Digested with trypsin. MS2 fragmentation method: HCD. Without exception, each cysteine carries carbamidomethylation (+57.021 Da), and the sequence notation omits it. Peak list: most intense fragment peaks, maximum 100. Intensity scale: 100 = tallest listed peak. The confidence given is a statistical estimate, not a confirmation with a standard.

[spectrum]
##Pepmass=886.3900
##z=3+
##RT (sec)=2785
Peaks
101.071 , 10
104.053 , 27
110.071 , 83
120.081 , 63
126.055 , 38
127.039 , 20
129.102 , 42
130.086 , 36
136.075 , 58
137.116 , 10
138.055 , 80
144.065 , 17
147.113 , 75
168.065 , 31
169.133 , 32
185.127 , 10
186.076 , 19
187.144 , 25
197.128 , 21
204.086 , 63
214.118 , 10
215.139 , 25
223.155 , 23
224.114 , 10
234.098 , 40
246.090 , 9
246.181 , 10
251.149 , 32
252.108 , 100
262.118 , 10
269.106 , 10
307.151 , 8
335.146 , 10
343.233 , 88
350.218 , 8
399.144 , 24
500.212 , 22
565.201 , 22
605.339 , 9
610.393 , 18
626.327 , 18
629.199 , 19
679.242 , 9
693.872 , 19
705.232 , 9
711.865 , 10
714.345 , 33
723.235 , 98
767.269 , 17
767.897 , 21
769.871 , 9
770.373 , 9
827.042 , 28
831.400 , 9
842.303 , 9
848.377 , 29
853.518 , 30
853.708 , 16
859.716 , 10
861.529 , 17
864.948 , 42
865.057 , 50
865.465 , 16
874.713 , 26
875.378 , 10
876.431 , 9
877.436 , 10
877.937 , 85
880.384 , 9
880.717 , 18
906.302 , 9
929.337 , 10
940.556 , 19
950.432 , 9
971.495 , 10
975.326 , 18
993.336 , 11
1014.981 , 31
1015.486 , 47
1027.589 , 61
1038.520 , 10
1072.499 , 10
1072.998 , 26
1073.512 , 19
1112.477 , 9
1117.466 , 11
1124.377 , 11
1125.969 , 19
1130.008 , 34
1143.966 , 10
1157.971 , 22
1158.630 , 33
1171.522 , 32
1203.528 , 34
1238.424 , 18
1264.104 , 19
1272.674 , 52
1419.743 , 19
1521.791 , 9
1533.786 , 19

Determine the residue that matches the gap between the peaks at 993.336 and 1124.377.
The spacing comes out at 131.041. That corresponds to methionine (M), residue mass 131.040.

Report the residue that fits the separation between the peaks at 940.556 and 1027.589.
Difference 87.033, in line with serine (S) (residue mass 87.032).

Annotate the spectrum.
immonium M 104.053
immonium H 110.071
immonium F 120.081
y1-H2O 129.102
y1-NH3 130.086
immonium Y 136.075
y1 147.113
int. PV-CO 169.133
int. PV 197.128
a3 224.114
b3-H2O 234.098
int. MN 246.090
y2 246.181
b3 252.108
int. NF 262.118
b4-CH4SO 335.146
y3 343.233
b4 399.144
b6-CH4SO 565.201
y6 610.393
b6 629.199
b8-CH4SO 679.242
b9-CH4SO 842.303
y23 3+ 848.377
y8 853.518
precursor-CH4SO 3+ 865.057
y16 2+ 876.431
precursor-H2O 3+ 880.384
precursor-NH3 3+ 880.717
b9 906.302
b10-CH4SO 929.337
y9 940.556
b10-H2O 975.326
b10 993.336
y19 2+ 1014.981
y19 2+ 13C 1015.486
y10 1027.589
y20 2+ 1072.499
y20 2+ 13C 1072.998
b11 1124.377
y21 2+ 1130.008
b22 2+ 1157.971
y11 1158.630
y22 2+ 1203.528
b12 1238.424
y12 1272.674
y13 1419.743
y14 1533.786

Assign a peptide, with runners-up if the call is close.
1) GGHM[+15.9949]DDGGYSMNFNMSSSRGPLPVK | 99%